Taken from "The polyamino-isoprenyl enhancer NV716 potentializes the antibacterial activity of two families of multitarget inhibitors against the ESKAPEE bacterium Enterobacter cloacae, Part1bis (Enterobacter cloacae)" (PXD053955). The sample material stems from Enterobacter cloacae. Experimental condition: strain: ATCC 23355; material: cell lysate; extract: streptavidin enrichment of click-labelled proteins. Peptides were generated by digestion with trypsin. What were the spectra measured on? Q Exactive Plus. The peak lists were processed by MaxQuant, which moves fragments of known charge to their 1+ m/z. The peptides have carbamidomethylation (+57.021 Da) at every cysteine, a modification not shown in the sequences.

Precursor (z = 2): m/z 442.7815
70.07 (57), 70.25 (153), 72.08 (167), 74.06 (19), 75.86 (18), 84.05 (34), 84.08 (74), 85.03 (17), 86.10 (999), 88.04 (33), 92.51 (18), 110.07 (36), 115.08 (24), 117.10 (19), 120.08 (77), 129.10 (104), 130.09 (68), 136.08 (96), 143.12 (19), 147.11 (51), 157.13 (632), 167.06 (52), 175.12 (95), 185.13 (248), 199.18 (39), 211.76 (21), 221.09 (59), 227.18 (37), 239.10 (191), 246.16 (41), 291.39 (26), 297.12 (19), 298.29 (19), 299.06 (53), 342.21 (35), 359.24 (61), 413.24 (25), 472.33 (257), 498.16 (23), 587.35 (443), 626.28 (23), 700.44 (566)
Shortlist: {"ALLDLLAR": 0.99}
Modified residues: none
Chemical formula: C40H73N11O11
Explained intensity: 70%
Labelled peaks: [(86.10, "immonium L/I"), (157.13, "a2+"), (700.44, "y6+"), (587.35, "y5+"), (472.33, "y4+"), (185.13, "b2+"), (175.12, "y1+"), (359.24, "y3+"), (246.16, "y2+"), (199.18, "internal-LL-CO"), (227.18, "internal-LL"), (342.21, "y6-NH3++"), (88.04, "immonium D"), (413.24, "b4+")]